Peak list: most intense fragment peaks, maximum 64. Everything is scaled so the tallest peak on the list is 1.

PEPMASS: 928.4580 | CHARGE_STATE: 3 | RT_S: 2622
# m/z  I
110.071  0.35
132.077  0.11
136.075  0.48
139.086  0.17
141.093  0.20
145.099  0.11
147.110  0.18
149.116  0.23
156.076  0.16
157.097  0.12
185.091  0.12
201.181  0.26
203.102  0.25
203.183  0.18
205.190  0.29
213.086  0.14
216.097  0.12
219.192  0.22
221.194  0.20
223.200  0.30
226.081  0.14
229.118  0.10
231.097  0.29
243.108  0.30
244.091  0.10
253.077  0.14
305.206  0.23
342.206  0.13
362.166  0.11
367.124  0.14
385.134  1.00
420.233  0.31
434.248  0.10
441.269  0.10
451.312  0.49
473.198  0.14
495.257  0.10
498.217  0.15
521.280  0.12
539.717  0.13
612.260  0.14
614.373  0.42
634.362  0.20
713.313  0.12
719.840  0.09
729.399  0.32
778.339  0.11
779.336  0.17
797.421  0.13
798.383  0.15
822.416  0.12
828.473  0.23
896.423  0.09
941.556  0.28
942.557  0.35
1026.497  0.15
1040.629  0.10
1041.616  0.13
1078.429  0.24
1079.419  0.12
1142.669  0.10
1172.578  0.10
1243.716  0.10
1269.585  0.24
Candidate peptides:
* TENQVDLLVVYAHEGGTTEM(ox)EK(itraq8): 0.60
* other: 0.40
Precursor neutral mass: 2782.352 Da
Explained peaks:
- 451.312: y1
- 136.075: imm. Y
- 110.071: imm. H
- 231.097: b2
- 203.102: a2
- 213.086: b2-H2O
- 473.198: b4
- 1172.578: y8
- 719.840: y10++

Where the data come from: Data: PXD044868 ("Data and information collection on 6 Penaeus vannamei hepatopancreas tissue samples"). Organism(s): Penaeus vannamei. Experimental condition: material: hepatopancreas; treatment: white spot syndrome virus infection; time: 12 h post infection. Digestion: trypsin. These spectra were measured on Q Exactive HF.